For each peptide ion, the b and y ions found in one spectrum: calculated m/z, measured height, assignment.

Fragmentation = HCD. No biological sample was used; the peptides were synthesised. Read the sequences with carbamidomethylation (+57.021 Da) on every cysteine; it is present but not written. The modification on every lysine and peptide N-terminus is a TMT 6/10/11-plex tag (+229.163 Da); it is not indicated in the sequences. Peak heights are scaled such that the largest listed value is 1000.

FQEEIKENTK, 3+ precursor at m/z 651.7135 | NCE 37
-----
picco 376.276: 800 y1
picco 377.239: 600 b1
picco 477.323: 300 y2
picco 505.297: 400 b2
picco 539.337: 400 y5^2
picco 591.366: 600 y3
picco 595.879: 500 y6^2
picco 617.366: 300 b6^2
picco 634.340: 400 b3
picco 660.400: 500 y7^2
picco 681.887: 400 b7^2
picco 720.409: 600 y4
picco 724.922: 500 y8^2
picco 738.909: 300 b8^2
picco 763.382: 1000 b4
picco 788.951: 700 y9^2
picco 876.466: 500 b5
-----

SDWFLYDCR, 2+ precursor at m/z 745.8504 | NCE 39
-----
picco 175.119: 170 y1
picco 317.202: 60 b1
picco 335.150: 1000 y2
picco 432.229: 380 b2
picco 450.177: 20 y3
picco 618.308: 150 b3
picco 726.324: 40 y5
picco 765.377: 220 b4
picco 873.392: 30 y6
picco 878.461: 130 b5
picco 1041.524: 40 b6
picco 1059.472: 150 y7
picco 1156.551: 160 b7
picco 1174.499: 30 y8
-----

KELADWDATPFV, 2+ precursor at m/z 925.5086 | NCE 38
-----
picco 265.155: 310 y2
picco 362.207: 280 y3
picco 463.255: 30 y4
picco 587.428: 100 b1
picco 601.353: 50 b6^2
picco 658.866: 1000 b7^2
picco 694.385: 220 b8^2
picco 716.471: 110 b2
picco 744.909: 50 b9^2
picco 829.555: 70 b3
picco 900.592: 70 b4
picco 1015.619: 250 b5
picco 1201.698: 20 b6
picco 1316.725: 180 b7
picco 1387.762: 40 b8
picco 1488.810: 10 b9
-----

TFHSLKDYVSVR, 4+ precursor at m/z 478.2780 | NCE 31
-----
picco 175.119: 102 y1
picco 308.176: 122 b3^2
picco 331.218: 41 b1
picco 351.692: 82 b4^2
picco 361.219: 61 y3
picco 391.578: 41 b6^3
picco 429.920: 122 b7^3
picco 460.288: 61 y4
picco 478.275: 1000 y10^3
picco 484.275: 20 b8^3
picco 548.322: 143 y7^2
picco 604.864: 122 y8^2
picco 615.345: 41 b3
picco 623.351: 82 y5
picco 648.380: 286 y9^2
picco 738.378: 61 y6
-----

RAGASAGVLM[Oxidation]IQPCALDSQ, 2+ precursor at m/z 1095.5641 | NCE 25
-----
picco 147.076: 10 y1
picco 234.108: 30 y2
picco 349.135: 10 y3
picco 386.271: 40 b1
picco 457.308: 20 b2
picco 462.219: 20 y4
picco 533.257: 30 y5
picco 580.326: 10 b10^2
picco 585.367: 20 b4
picco 636.868: 10 b11^2
picco 672.399: 20 b5
picco 693.287: 10 y6
picco 700.898: 90 b12^2
picco 743.436: 30 b6
picco 790.340: 550 y7
picco 829.439: 60 b14^2
picco 864.958: 140 b15^2
picco 899.526: 80 b8
picco 918.399: 100 y8
picco 921.500: 250 b16^2
picco 979.013: 1000 b17^2
picco 1012.610: 80 b9
picco 1022.529: 280 b18^2
picco 1159.646: 50 b10
picco 1178.518: 20 y10
picco 1272.730: 130 b11
picco 1291.602: 30 y11
picco 1400.788: 380 b12
picco 1447.692: 10 y13
picco 1728.909: 10 b15
-----

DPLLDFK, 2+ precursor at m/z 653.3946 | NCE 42
-----
picco 345.197: 1000 b1
picco 376.276: 200 y1
picco 442.250: 80 b2
picco 523.344: 430 y2
picco 555.334: 150 b3
picco 638.371: 180 y3
picco 668.418: 80 b4
picco 751.455: 120 y4
picco 783.445: 190 b5
picco 864.539: 40 y5
picco 930.513: 30 b6
picco 961.592: 270 y6
-----

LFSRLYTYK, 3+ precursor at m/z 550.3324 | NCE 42
-----
picco 270.173: 20 y2^2
picco 320.697: 10 y3^2
picco 343.254: 690 b1
picco 367.232: 400 b4^2
picco 376.276: 1000 y1
picco 423.774: 40 b5^2
picco 490.323: 480 b2
picco 505.305: 50 b6^2
picco 536.821: 30 y6^2
picco 539.339: 810 y2
picco 555.829: 70 b7^2
picco 577.355: 260 b3
picco 580.337: 60 y7^2
picco 637.361: 50 b8^2
picco 640.387: 720 y3
picco 653.871: 180 y8^2
picco 733.456: 30 b4
picco 803.450: 350 y4
picco 916.534: 150 y5
picco 1273.714: 10 b8
-----

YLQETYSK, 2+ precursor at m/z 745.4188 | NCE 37
-----
picco 376.276: 350 y1
picco 393.234: 1000 b1
picco 463.308: 470 y2
picco 506.318: 510 b2
picco 626.371: 350 y3
picco 634.376: 450 b3
picco 727.419: 440 y4
picco 763.419: 430 b4
picco 856.461: 300 y5
picco 864.466: 300 b5
picco 984.520: 270 y6
picco 1027.530: 130 b6
picco 1097.604: 310 y7
picco 1114.562: 80 b7
-----

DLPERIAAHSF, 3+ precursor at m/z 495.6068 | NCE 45
-----
picco 166.086: 840 y1
picco 253.118: 240 y2
picco 345.197: 860 b1
picco 390.177: 20 y3
picco 420.742: 800 b5^2
picco 458.281: 740 b2
picco 477.285: 270 b6^2
picco 512.803: 1000 b7^2
picco 548.322: 680 b8^2
picco 555.334: 40 b3
picco 616.851: 30 b9^2
picco 684.377: 140 b4
picco 840.478: 20 b5
picco 1024.599: 40 b7
picco 1095.636: 10 b8
-----

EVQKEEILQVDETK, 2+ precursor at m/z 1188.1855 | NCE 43
-----
picco 359.213: 1000 b1
picco 376.276: 520 y1
picco 458.281: 490 b2
picco 477.323: 450 y2
picco 586.340: 490 b3
picco 606.366: 480 y3
picco 657.887: 110 b7^2
picco 714.429: 140 b8^2
picco 721.393: 200 y4
picco 820.461: 130 y5
picco 943.598: 210 b4
picco 948.520: 90 y6
picco 1061.604: 100 y7
picco 1072.640: 270 b5
picco 1174.688: 90 y8
picco 1201.683: 430 b6
picco 1314.767: 160 b7
picco 1427.851: 40 b8
-----

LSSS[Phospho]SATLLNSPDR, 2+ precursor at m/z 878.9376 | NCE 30
-----
picco 175.119: 1000 y1
picco 343.254: 990 b1
picco 387.199: 230 y3
picco 430.286: 510 b2
picco 474.231: 200 y4
picco 517.318: 200 b3
picco 588.274: 200 y5
picco 684.317: 70 b4
picco 701.358: 180 y6
picco 842.386: 80 b6
picco 915.489: 200 y8
picco 943.434: 40 b7
picco 986.527: 170 y9
picco 1073.559: 480 y10
picco 1169.602: 90 b9
picco 1283.645: 90 b10
picco 1414.621: 80 y13
picco 1582.756: 80 b13
-----

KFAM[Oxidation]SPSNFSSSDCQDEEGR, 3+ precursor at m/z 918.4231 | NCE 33
-----
picco 175.119: 230 y1
picco 232.140: 510 y2
picco 294.218: 150 b1^2
picco 361.183: 290 y3
picco 367.752: 200 b2^2
picco 403.270: 430 b3^2
picco 476.788: 530 b4^2
picco 490.226: 840 y4
picco 520.304: 550 b5^2
picco 587.428: 210 b1
picco 605.253: 240 y5
picco 612.347: 290 b7^2
picco 669.368: 640 b8^2
picco 733.311: 100 y6
picco 734.497: 150 b2
picco 742.902: 430 b9^2
picco 786.418: 390 b10^2
picco 805.534: 240 b3
picco 829.934: 110 b11^2
picco 857.834: 240 y15^2
picco 873.450: 150 b12^2
picco 893.342: 910 y7
picco 930.964: 190 b13^2
picco 1008.369: 320 y8
picco 1039.601: 160 b5
picco 1095.401: 450 y9
picco 1182.433: 690 y10
picco 1223.686: 110 b7
picco 1269.465: 1000 y11
picco 1416.533: 320 y12
picco 1530.576: 140 y13
-----

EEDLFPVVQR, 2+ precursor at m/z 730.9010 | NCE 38
-----
picco 175.119: 690 y1
picco 303.178: 130 y2
picco 359.213: 310 b1
picco 402.246: 90 y3
picco 488.255: 190 b2
picco 501.314: 20 y4
picco 598.367: 320 y5
picco 603.282: 1000 b3
picco 716.366: 610 b4
picco 745.436: 150 y6
picco 858.520: 550 y7
picco 863.435: 790 b5
picco 960.488: 80 b6
picco 973.547: 100 y8
picco 1059.556: 160 b7
picco 1102.589: 120 y9
picco 1158.624: 50 b8
-----

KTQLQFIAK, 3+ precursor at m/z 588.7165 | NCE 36
-----
picco 294.218: 50 b1^2
picco 344.742: 80 b2^2
picco 376.276: 240 y1
picco 408.771: 520 b3^2
picco 447.313: 620 y2
picco 465.313: 380 b4^2
picco 529.342: 1000 b5^2
picco 560.397: 370 y3
picco 587.428: 50 b1
picco 602.876: 590 b6^2
picco 659.418: 230 b7^2
picco 688.476: 30 b2
picco 694.937: 110 b8^2
picco 707.465: 440 y4
picco 816.534: 80 b3
picco 835.524: 190 y5
picco 929.618: 80 b4
picco 948.608: 100 y6
picco 1057.677: 80 b5
picco 1076.667: 30 y7
picco 1177.714: 60 y8
picco 1204.745: 60 b6
picco 1317.829: 40 b7
picco 1388.867: 20 b8
-----